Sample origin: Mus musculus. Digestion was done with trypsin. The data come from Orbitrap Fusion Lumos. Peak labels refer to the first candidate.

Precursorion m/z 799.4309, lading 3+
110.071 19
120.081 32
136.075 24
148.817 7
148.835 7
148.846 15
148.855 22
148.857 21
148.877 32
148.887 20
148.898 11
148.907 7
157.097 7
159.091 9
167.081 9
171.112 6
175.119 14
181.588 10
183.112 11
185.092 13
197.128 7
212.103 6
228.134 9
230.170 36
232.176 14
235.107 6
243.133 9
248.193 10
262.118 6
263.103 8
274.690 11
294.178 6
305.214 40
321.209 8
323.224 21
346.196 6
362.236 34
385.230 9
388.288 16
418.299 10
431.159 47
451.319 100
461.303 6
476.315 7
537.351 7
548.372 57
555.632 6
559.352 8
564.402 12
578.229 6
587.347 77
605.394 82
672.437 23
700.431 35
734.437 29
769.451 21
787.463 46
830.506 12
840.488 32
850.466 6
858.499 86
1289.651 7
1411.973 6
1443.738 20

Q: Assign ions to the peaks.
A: 451.32 = y1 | 548.37 = y2 | 274.69 = y2++ | 605.39 = y3 | 734.44 = y4 | 362.24 = b1 | 587.35 = b3 | 700.43 = b4 | 787.46 = b5 | 858.50 = b6 | 769.45 = b5-H2O | 840.49 = b6-H2O | 559.35 = a3 | 672.44 = a4 | 830.51 = a6 | 157.10 = internal-PS-CO | 167.08 = internal-PS-H2O | 185.09 = internal-PS | 228.13 = internal-NL | 235.11 = internal-DF-CO | 243.13 = internal-LE | 262.12 = internal-FN | 263.10 = internal-DF | 431.16 = internal-PSMD | 578.23 = internal-PSMDF | 120.08 = imm(F) | 305.21 = whole tag

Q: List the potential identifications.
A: [+304.2071]-GPQISAPSMDFNLEGPK[+304.2071]
Certainty: 0.99
Other contenders: -

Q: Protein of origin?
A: AHNAK nucleoprotein (Ahnak, E9Q616), residues 5224 to 5240.